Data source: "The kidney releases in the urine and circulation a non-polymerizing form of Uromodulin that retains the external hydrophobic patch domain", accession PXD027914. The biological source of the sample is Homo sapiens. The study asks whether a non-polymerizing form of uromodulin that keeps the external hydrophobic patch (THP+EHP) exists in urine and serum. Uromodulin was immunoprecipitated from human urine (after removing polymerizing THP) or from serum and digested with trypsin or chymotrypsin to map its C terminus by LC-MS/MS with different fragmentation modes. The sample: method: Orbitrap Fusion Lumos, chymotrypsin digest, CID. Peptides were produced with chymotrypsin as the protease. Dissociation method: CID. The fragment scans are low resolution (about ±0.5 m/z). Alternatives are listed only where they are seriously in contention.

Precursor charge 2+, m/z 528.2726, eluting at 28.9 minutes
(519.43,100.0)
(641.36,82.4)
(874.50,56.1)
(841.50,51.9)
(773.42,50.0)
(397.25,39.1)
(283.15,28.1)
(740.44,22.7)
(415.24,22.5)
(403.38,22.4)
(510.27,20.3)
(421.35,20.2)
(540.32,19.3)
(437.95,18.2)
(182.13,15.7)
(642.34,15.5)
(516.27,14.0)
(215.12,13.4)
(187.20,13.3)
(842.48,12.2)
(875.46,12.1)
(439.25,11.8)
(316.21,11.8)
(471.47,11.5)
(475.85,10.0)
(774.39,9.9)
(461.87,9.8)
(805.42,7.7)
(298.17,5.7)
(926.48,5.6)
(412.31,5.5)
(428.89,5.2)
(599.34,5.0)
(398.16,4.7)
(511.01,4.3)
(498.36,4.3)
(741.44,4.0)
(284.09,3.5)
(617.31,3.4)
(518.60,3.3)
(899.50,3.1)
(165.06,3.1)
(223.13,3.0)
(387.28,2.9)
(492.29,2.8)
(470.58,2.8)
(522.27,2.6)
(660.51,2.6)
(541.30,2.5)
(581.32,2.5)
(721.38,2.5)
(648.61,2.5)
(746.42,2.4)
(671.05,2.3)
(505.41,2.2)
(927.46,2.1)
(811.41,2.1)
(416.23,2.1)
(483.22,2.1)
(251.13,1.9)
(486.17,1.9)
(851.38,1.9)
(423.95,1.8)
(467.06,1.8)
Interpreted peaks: 182.13 y(1); 283.15 y(2); 439.25 y(3); 540.32 y(4); 641.36 y(5); 740.44 y(6); 841.50 y(7); 215.12 b(2); 316.21 b(3); 415.24 b(4); 516.27 b(5); 617.31 b(6); 773.42 b(7); 874.50 b(8); 437.95 b(8)^2; 165.06 y(1)-17; 522.27 y(4)-18; 461.87 y(8)-18^2; 298.17 b(3)-18; 397.25 b(4)-18; 498.36 b(5)-18; 599.34 b(6)-18; 187.20 a(2); 421.35 y(7)^2 or y(3)-18; 519.43 p-18^2; 416.23 b(4) iso1; 541.30 y(4) iso1; 642.34 y(5) iso1; 741.44 y(6) iso1; 774.39 b(7) iso1; 842.48 y(7) iso1; 875.46 b(8) iso1
Proposed sequence: N(deam)VTVTTRTY - confident
Molecular formula: C45H74N12O17
Mass error: +1.1 ppm
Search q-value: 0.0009
Protein match: Vitamin K-dependent protein Z (PROZ, P22891)
Order not shown by the fragments: N1-V2